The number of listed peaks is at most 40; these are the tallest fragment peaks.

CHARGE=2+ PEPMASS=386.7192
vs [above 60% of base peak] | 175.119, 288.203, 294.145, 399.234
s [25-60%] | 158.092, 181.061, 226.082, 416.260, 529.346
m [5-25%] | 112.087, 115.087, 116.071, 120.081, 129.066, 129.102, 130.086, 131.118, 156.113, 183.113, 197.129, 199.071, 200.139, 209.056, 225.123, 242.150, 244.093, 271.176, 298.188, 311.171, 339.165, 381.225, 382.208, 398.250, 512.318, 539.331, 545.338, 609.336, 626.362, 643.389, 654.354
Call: ENLQLR
Confidence in the match: confident
Calculated monoisotopic mass: 771.4239 Da
Observed mass: 771.424 Da
Stretches of unproven order: none
Peak identities: y1 +R = 175.12, y2 +L = 288.20, y3 +Q = 416.26, y4 +L = 529.35, y5 +N = 643.39, b2 +EN = 244.09, y1-NH3 = 158.09, y2-NH3 = 271.18, y3-H2O = 398.25, y3-NH3 = 399.23, y4-NH3 = 512.32, y5-NH3 = 626.36, b2-H2O = 226.08, b3-H2O = 339.17, internal LQ = 242.15, immonium R-NH3 = 112.09

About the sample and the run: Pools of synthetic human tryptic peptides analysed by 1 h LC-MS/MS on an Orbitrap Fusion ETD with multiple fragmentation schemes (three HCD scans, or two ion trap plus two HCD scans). Recorded for this sample: run type: standard. The fragments were produced by HCD. Material: synthetic peptides.